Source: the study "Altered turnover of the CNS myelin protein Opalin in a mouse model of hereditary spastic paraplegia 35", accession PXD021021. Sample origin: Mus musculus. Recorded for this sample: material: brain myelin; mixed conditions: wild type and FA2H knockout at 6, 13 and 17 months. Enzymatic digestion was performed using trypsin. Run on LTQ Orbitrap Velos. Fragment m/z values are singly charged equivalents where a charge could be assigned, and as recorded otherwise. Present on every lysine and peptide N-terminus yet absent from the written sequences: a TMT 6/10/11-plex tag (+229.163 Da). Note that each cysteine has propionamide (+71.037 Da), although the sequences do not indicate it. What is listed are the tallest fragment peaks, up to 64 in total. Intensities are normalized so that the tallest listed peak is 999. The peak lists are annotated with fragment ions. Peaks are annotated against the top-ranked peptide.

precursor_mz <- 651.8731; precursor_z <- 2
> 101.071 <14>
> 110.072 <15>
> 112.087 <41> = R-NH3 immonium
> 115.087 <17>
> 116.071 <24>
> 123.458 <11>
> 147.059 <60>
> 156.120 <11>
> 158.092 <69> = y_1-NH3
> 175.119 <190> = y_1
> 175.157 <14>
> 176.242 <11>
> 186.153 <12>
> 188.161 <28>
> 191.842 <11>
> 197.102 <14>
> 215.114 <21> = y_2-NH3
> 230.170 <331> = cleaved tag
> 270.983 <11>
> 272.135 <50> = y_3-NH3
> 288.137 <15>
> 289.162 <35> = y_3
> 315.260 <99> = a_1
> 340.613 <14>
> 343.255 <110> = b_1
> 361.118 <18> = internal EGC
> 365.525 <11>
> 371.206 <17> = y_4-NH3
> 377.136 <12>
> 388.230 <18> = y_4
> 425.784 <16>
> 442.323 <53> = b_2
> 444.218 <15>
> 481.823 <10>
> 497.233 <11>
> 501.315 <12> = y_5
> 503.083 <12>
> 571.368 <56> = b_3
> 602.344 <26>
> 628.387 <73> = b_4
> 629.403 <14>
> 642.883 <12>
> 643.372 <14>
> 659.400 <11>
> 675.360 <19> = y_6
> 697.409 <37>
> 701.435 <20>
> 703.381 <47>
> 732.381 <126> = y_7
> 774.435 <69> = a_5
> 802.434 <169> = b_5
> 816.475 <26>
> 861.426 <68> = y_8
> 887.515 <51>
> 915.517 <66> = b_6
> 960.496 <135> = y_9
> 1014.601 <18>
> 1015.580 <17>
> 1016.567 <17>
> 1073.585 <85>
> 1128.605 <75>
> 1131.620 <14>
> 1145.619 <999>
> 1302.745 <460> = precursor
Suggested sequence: LVEGCLVGGR, probability 0.99
Theoretical neutral mass: 1301.7328 Da
Protein: NADH dehydrogenase [ubiquinone] flavoprotein 1, mitochondrial (Ndufv1, Q91YT0)
Location: 138-147
Taxon: Mus musculus
Measured neutral mass: 1301.732 Da